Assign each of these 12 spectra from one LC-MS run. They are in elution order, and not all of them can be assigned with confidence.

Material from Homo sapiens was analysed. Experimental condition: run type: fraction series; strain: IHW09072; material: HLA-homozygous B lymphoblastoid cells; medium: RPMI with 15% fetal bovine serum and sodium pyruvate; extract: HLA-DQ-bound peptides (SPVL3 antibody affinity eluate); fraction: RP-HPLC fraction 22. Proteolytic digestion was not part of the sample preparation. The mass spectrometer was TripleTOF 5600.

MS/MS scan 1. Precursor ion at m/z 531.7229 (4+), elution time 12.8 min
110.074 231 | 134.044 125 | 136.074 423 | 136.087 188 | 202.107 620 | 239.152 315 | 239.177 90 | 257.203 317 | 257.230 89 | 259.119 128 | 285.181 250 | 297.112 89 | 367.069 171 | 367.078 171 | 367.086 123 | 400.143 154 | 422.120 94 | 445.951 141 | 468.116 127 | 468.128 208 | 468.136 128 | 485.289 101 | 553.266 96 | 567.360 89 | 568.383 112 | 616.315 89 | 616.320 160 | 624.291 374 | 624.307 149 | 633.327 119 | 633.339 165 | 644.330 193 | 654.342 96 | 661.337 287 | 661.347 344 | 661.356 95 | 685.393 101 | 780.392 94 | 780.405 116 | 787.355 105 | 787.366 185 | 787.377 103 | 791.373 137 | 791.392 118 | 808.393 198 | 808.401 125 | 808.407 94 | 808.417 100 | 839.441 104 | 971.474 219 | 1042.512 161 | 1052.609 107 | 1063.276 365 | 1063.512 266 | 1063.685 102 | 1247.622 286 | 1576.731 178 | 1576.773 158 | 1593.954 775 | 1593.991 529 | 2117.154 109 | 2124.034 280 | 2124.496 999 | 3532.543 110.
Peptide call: no confident match

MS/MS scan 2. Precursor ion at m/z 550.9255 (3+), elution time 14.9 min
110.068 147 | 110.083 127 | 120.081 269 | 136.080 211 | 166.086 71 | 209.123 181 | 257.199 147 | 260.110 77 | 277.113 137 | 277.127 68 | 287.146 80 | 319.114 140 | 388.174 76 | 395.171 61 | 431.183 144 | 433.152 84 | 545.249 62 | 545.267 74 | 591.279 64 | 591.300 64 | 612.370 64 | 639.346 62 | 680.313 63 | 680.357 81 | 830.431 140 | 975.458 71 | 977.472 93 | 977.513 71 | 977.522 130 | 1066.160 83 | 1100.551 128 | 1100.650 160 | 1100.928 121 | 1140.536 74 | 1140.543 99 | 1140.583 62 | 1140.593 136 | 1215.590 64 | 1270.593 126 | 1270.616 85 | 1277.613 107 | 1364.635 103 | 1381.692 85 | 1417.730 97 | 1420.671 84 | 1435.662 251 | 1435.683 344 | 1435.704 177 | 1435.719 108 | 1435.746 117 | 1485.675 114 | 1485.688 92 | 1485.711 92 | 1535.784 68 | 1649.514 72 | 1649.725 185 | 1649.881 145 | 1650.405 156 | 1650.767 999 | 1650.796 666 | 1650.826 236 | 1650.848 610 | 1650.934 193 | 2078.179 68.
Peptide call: SQASHYFERHLEF - 0.98
Bond coverage: 8 of 12; Stretches of unproven order: S1-Q2, E8-R9, H10-E12
Annotation: [(1650.767, "p"), (1435.683, "y11"), (120.081, "Imm-F"), (830.431, "y6"), (277.113, "y2-H2O"), (1277.613, "y9"), (1364.635, "y10"), (1140.543, "y8"), (977.472, "y7"), (1485.688, "b12"), (545.267, "y4"), (166.086, "y1"), (545.249, "p-NH3+++")]

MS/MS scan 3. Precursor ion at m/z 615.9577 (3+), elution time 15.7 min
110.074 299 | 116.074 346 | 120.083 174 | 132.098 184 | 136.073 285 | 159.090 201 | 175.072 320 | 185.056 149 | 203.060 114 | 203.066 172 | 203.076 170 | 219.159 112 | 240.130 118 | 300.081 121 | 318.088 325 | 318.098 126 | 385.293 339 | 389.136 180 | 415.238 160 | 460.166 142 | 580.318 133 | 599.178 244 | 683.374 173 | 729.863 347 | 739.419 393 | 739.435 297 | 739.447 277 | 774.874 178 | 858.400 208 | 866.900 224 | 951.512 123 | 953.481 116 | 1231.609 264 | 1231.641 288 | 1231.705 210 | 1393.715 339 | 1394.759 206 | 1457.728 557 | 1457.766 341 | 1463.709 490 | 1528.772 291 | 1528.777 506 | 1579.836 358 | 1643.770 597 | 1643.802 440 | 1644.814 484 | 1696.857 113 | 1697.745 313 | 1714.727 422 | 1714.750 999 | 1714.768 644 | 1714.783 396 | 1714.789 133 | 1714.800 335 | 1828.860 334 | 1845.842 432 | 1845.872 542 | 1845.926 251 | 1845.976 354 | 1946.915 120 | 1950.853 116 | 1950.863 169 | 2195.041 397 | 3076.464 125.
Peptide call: DSDAASQRM(+15.99)EPRAPWI - 0.90
Bond coverage: 7 of 15; Stretches of unproven order: D1-S2, S6-E10, P11-A13, P14-W15
Annotation: [(1714.768, "b15"), (1457.728, "y12"), (1845.872, "p"), (1644.814, "y14 M+1"), (1643.802, "y14"), (739.419, "y6"), (175.072, "a2"), (1697.745, "b15-NH3"), (1528.772, "y13"), (159.090, "Imm-W"), (389.136, "b4"), (203.066, "b2"), (415.238, "y3"), (185.056, "b2-H2O"), (460.166, "b5"), (318.098, "b3"), (951.512, "y8-CH4SO"), (300.081, "b3-H2O")]

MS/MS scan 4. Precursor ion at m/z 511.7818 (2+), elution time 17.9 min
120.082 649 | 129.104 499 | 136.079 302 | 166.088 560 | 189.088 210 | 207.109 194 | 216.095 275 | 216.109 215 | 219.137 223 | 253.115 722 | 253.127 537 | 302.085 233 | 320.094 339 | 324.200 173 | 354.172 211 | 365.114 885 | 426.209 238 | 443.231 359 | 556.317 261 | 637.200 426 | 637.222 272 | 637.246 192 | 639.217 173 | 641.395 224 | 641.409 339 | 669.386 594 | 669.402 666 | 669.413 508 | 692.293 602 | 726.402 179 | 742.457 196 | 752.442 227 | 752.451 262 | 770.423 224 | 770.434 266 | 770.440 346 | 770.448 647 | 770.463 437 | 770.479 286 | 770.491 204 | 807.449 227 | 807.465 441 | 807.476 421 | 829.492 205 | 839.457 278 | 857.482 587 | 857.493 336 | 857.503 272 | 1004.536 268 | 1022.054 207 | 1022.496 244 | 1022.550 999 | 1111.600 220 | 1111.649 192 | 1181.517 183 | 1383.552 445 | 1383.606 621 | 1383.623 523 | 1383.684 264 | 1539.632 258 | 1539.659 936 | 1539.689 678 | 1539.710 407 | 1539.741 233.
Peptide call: SQARLLTSF - 0.98
Bond coverage: 6 of 8; Stretches of unproven order: S1-Q2, A3-R4
Annotation: [(253.115, "y2"), (669.402, "b6"), (120.082, "Imm-F"), (770.448, "b7"), (857.482, "b8"), (166.088, "y1"), (807.476, "y7"), (443.231, "b4"), (641.409, "a6"), (839.457, "b8-H2O"), (216.095, "b2"), (556.317, "b5"), (426.209, "b4-NH3"), (752.442, "b7-H2O"), (354.172, "y3"), (742.457, "a7")]

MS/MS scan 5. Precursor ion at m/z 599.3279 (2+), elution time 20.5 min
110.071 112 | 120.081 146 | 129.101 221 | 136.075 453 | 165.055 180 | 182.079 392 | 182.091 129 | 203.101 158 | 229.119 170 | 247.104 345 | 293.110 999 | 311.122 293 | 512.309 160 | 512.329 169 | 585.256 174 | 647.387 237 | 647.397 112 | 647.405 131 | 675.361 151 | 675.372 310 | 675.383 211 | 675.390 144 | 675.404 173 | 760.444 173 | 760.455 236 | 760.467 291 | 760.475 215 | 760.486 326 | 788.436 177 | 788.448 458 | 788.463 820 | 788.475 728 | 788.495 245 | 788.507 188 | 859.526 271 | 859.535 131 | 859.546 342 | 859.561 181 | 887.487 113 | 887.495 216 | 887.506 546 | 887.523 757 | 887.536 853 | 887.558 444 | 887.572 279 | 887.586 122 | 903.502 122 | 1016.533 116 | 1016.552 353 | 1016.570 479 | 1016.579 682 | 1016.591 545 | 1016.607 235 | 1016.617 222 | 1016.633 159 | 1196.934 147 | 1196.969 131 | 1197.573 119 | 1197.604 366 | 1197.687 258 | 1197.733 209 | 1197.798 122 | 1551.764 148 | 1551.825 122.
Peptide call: LIREYIVEY - 0.95
Bond coverage: 5 of 8; Stretches of unproven order: L1-E4
Annotation: [(293.110, "y2-H2O"), (887.536, "b7"), (788.463, "b6"), (1016.579, "b8"), (136.075, "Imm-Y"), (182.079, "y1"), (859.546, "a7"), (311.122, "y2"), (647.387, "a5"), (760.475, "a6"), (675.383, "b5"), (512.329, "b4")]

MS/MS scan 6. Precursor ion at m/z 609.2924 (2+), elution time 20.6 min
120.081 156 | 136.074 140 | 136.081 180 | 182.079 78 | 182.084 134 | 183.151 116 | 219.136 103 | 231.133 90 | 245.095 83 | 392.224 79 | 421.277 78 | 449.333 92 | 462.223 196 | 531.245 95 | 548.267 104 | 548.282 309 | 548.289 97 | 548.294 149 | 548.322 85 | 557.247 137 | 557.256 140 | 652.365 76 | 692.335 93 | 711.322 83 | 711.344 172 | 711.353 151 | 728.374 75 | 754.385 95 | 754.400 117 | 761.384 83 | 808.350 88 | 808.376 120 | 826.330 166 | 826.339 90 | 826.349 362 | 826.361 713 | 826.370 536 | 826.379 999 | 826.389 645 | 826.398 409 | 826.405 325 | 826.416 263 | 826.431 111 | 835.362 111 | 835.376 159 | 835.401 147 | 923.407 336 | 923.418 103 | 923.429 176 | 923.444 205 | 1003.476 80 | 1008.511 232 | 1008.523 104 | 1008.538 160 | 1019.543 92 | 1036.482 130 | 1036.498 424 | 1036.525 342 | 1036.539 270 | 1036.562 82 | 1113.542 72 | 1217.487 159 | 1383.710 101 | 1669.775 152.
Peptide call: RIYDYDPLY - 0.80
Annotation: [(826.370, "b6"), (1036.498, "b8"), (548.282, "b4"), (1008.511, "a8"), (462.223, "b7++"), (923.429, "b7"), (711.344, "b5"), (136.074, "Imm-Y"), (808.350, "b6-H2O"), (392.224, "y3"), (182.079, "y1")]

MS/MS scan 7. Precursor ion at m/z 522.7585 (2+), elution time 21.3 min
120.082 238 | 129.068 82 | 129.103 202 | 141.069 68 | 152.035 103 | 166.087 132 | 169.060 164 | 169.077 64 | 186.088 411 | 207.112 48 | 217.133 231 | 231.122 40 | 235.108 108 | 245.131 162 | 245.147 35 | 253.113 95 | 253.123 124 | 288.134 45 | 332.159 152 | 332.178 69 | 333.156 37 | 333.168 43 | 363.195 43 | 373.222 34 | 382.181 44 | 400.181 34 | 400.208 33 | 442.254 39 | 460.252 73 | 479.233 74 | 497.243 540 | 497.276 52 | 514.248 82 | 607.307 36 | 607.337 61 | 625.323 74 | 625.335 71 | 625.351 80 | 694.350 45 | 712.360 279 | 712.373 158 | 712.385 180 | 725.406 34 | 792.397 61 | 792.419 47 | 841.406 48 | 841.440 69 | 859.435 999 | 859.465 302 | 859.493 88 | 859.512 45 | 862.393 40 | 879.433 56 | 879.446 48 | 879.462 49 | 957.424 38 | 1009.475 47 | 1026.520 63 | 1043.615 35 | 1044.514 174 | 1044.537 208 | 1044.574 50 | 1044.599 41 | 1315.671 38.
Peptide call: GQFSKPFSF - 0.99
Bond coverage: 7 of 8; Stretches of unproven order: G1-Q2
Annotation: [(859.435, "y7"), (497.243, "y4"), (186.088, "b2"), (712.360, "y6"), (120.082, "Imm-F"), (217.133, "internal-PF-CO"), (1044.514, "p"), (169.060, "b2-NH3"), (245.131, "internal-PF"), (332.159, "internal-PFS"), (166.087, "y1"), (253.123, "y2"), (235.108, "y2-H2O"), (514.248, "p-NH3++"), (479.233, "y4-H2O"), (625.335, "y5"), (841.440, "y7-H2O"), (792.397, "b7"), (879.433, "b8"), (694.350, "y6-H2O"), (382.181, "y3-H2O"), (862.393, "b8-NH3"), (333.156, "b3"), (373.222, "internal-KPF"), (400.181, "y3")]

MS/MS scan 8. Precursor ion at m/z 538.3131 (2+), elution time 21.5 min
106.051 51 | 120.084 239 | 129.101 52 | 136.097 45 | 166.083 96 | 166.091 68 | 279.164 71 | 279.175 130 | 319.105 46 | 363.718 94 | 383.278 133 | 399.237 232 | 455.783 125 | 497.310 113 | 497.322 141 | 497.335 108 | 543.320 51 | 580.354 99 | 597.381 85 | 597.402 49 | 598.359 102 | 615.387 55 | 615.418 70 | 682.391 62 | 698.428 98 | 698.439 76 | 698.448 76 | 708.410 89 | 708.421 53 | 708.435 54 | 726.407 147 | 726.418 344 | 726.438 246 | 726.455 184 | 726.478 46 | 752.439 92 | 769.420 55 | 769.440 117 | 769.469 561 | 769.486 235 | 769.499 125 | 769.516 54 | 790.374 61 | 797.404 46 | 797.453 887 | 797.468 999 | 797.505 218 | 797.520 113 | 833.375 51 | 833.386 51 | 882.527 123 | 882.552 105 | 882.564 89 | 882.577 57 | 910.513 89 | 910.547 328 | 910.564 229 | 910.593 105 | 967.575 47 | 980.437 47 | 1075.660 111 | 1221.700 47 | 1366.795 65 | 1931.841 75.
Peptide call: RLINTQAIF - 0.95
Bond coverage: 6 of 8; Stretches of unproven order: R1-I3
Annotation: [(797.468, "b7"), (769.469, "a7"), (726.418, "b6"), (910.547, "b8"), (399.237, "b7++"), (497.322, "b4"), (383.278, "b3"), (279.175, "y2"), (455.783, "b8++"), (882.552, "a8"), (598.359, "b5"), (580.354, "b5-H2O"), (166.083, "y1"), (363.718, "b6++"), (708.410, "b6-H2O")]

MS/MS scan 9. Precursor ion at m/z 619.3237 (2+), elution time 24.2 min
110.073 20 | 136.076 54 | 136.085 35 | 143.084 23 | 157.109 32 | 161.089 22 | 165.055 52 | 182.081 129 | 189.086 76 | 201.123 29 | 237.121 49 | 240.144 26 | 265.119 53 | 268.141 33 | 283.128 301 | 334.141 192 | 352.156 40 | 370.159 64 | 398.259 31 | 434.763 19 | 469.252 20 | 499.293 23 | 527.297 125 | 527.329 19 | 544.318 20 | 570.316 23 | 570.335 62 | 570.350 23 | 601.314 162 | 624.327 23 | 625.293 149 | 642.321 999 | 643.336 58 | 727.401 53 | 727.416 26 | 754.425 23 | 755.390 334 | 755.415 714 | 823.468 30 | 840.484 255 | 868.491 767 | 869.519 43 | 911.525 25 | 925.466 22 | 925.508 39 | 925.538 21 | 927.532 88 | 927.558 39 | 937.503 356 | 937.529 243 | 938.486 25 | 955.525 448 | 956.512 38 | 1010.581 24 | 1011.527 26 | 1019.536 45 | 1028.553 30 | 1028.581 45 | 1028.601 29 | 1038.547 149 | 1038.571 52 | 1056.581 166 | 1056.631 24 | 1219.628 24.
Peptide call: RQLEDILSTY - 0.98
Bond coverage: 6 of 9; Stretches of unproven order: R1-E4
Annotation: [(642.321, "b5"), (868.491, "b7"), (755.415, "b6"), (955.525, "b8"), (937.503, "b8-H2O"), (283.128, "y2"), (1056.581, "b9"), (1038.547, "b9-H2O"), (625.293, "b5-NH3"), (182.081, "y1"), (527.297, "b4"), (927.532, "a8"), (189.086, "internal-ST"), (370.159, "y3"), (136.076, "Imm-Y"), (265.119, "y2-H2O"), (1028.581, "a9"), (352.156, "y3-H2O"), (268.141, "b2-NH3"), (201.123, "internal-LS"), (727.416, "a6"), (938.486, "b8-NH3"), (469.252, "b8-H2O++")]

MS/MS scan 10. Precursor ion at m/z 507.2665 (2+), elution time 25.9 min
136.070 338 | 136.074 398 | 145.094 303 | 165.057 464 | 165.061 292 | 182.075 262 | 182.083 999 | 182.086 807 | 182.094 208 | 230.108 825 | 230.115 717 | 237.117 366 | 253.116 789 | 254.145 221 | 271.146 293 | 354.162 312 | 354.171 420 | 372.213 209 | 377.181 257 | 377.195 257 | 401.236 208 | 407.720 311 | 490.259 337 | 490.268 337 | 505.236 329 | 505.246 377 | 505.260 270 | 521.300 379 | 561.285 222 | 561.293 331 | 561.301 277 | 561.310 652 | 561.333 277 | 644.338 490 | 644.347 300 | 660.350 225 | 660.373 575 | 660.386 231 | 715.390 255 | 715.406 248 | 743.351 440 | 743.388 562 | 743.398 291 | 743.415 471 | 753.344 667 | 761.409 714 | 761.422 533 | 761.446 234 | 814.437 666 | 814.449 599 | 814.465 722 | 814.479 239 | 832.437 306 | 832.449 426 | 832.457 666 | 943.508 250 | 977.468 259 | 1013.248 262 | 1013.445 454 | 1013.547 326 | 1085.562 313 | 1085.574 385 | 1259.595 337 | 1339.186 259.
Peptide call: TQFIAVTAY - 0.98
Bond coverage: 7 of 8; Stretches of unproven order: T1-Q2
Annotation: [(182.083, "y1"), (253.116, "y2"), (230.115, "b2"), (832.457, "b8"), (814.449, "b8-H2O"), (660.373, "b6"), (761.422, "b7"), (743.415, "b7-H2O"), (136.074, "Imm-Y"), (490.268, "b4"), (354.162, "y3"), (561.301, "b5"), (377.181, "b3")]

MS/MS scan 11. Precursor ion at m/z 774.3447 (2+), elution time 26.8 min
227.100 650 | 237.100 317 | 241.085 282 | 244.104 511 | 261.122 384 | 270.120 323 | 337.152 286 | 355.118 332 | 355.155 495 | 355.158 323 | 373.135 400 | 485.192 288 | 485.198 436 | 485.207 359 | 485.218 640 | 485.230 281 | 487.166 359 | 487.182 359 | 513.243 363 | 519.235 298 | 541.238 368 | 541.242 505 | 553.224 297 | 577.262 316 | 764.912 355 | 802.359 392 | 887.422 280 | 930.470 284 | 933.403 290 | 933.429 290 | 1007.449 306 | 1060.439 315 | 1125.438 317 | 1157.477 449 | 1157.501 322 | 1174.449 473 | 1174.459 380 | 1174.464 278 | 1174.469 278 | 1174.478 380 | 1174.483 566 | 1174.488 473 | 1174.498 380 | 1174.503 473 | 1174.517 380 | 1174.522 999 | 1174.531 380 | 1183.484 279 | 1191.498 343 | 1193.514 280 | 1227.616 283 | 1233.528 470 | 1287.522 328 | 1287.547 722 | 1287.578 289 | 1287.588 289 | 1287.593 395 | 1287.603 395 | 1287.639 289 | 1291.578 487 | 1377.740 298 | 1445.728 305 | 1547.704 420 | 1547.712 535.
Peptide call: AGPEWGGFEENIQGG - 0.90
Bond coverage: 6 of 14; Stretches of unproven order: A1-E4, G6-F8, Q13-G15
Annotation: [(541.242, "b5"), (802.359, "b8"), (261.122, "y3"), (1174.478, "b11"), (513.243, "a5"), (355.158, "b4"), (1060.439, "b10"), (1007.449, "y10"), (933.403, "y9-NH3"), (1287.578, "b12"), (337.152, "b4-H2O"), (1193.514, "y11")]

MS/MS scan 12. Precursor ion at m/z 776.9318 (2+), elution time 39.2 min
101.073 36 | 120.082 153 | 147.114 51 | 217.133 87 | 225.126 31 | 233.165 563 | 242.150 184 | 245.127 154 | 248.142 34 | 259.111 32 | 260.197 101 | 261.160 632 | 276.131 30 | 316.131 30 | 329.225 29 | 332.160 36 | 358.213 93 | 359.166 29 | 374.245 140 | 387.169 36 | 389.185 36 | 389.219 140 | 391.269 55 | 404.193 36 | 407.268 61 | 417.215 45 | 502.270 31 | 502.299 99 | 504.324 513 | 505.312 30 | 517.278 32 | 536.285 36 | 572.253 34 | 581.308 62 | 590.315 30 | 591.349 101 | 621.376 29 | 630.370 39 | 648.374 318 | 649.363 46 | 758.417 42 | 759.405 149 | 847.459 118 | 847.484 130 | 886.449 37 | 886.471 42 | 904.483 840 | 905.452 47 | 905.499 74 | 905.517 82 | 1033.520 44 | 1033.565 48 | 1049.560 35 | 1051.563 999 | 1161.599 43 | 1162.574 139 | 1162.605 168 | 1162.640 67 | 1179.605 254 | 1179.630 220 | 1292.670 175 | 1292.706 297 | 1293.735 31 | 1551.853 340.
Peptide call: LQERLYTKM(+15.99)NLK - 0.60
Annotation: [(904.483, "b7"), (1179.630, "b9"), (242.150, "b2"), (1162.605, "b9-NH3"), (374.245, "y3"), (260.197, "y2"), (581.308, "b9-H2O++"), (147.114, "y1"), (649.363, "y5"), (1161.599, "b9-H2O"), (886.471, "b7-H2O"), (225.126, "b2-NH3"), (590.315, "b9++")]